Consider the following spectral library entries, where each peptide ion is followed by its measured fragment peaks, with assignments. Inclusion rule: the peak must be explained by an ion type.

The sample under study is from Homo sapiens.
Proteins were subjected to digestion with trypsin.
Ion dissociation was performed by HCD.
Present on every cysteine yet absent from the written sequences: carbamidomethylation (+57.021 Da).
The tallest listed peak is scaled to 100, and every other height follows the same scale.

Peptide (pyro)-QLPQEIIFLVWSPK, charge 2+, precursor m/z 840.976
[120.081,4] = immonium F | [129.103,6] = y1-H2O | [130.086,2] = y1-NH3
[147.113,7] = y1 | [159.092,9] = immonium W | [198.124,6] = int PQ-CO
[226.119,50] = int PQ | [226.155,4] = y2-H2O | [244.166,27] = y2
[258.108,4] = int QE | [261.160,5] = int IF | [322.175,4] = b3
[331.197,49] = y3 | [339.203,5] = int LPQ | [355.161,100] = int PQE
[360.229,2] = int FLV | [371.193,2] = int QEI | [374.243,6] = int IIF
[422.241,2] = a4 | [450.235,12] = b4 | [468.246,37] = int LPQE
[473.311,2] = int IFLV | [487.327,2] = int IIFL | [499.268,7] = y4-H2O
[517.277,27] = y4 | [551.283,2] = a5 | [579.277,51] = b5
[616.345,24] = y5 | [664.370,5] = a6 | [671.382,5] = y11-H2O++
[692.363,27] = b6 | [719.910,3] = y12-H2O++ | [720.406,11] = y12-NH3++
[728.914,24] = y12++ | [729.421,39] = y12++ iso1 | [805.445,23] = b7
[876.498,58] = y7 | [952.512,10] = b8 | [971.576,3] = y8-H2O
[989.583,81] = y8 | [1102.667,35] = y9 | [1213.691,5] = y10-H2O
[1231.710,42] = y10 | [1342.744,5] = y11-NH3
ID confidence: confident

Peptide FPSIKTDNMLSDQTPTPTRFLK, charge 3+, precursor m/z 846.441
[185.093,5] = int PS | [199.108,5] = int TP | [201.124,3] = int SI
[217.135,13] = a2 | [245.129,3] = b2 | [314.150,6] = b3-H2O
[332.159,4] = b3 | [480.287,16] = y8++ | [675.323,4] = b12++
[761.470,25] = y6 | [838.419,6] = b15++ | [840.430,13] = parent-H2O+++
[959.570,100] = y8 | [982.988,15] = y17++ | [1034.497,14] = b9
[1047.048,13] = y18++ | [1060.608,18] = y9 | [1147.090,17] = y20++
[1234.616,6] = b11 | [1349.645,15] = b12 | [1390.757,7] = y12
[1578.764,6] = b14
ID confidence: confident